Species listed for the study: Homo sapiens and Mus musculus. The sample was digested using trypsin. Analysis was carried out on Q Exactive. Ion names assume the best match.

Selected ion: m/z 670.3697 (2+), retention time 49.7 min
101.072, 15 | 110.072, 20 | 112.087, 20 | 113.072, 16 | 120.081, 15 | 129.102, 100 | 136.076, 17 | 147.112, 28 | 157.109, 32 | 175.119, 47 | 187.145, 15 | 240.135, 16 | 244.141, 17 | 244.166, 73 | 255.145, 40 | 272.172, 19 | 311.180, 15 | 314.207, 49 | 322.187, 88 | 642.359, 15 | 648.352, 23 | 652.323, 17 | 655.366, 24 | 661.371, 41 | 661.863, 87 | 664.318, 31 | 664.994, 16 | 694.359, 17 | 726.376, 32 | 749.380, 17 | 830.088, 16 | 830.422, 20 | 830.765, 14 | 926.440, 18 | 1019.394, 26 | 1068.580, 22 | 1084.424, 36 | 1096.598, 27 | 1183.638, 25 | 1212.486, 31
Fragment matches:
mz,ion
661.863,precursor-NH3^2+
175.119,y1
661.371,precursor-H2O^2+
255.145,y2-NH3
157.109,y1-H2O
1096.598,y10
1183.638,y11
1068.580,b10
112.087,Imm-R-NH3
272.172,y2
244.141,b2
Candidates, best first:
1. RSPTVEPSTLPR	90%
Molecular formula: C57H98N18O19
Share of listed intensity explained: 31%
Bonds covered: 4 of 11
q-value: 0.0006
Source protein: Uncharacterized protein KIAA1671 (KIAA1671, Q9BY89)
Position in protein: 1223-1234
Taxon: Homo sapiens
Neutral mass: 1338.725 Da